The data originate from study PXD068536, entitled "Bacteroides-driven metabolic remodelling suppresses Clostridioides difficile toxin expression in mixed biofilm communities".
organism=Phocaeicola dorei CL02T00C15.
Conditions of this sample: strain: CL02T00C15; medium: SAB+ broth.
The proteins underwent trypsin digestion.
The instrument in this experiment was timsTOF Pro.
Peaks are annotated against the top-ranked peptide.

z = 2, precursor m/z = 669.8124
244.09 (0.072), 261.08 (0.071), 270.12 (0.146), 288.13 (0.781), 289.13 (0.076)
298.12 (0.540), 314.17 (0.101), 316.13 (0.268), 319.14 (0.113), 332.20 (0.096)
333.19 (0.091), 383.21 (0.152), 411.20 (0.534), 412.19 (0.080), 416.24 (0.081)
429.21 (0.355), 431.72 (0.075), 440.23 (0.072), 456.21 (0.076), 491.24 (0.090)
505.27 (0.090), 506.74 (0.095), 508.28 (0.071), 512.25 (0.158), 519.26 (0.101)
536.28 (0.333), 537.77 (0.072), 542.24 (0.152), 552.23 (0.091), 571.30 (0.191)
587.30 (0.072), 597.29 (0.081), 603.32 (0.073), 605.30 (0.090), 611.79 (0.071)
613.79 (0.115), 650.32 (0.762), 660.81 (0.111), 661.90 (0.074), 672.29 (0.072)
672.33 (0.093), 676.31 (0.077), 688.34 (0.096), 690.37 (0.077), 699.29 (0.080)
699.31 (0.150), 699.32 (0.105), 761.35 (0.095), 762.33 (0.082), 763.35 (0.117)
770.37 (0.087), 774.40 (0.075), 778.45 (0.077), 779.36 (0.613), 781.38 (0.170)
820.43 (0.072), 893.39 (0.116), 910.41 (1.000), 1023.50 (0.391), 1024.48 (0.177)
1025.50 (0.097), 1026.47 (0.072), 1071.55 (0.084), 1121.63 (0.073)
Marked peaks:
y3 +QGK	332.20
y5 +GF	536.28
y6 +N	650.32
y7 +E	779.36
y8 +M	910.41
y9 +L	1023.50
y9²⁺	512.25
y10²⁺ +W	605.30
b2 +EW	316.13
b3 +L	429.21
y5-NH3	519.26
y7-H2O	761.35
y7-NH3	762.33
y8-NH3	893.39
b2-H2O	298.12
b3-H2O	411.20
b4-H2O	542.24
a2	288.13
prec-H2O²⁺	660.81
internal EN	244.09
internal NGF	319.14
Possible peptides:
- EWLMENGFQGK - very strong, 99%
Modified residues: none
Calculated monoisotopic mass: 1337.6074 Da
Bond coverage: 7 of 10
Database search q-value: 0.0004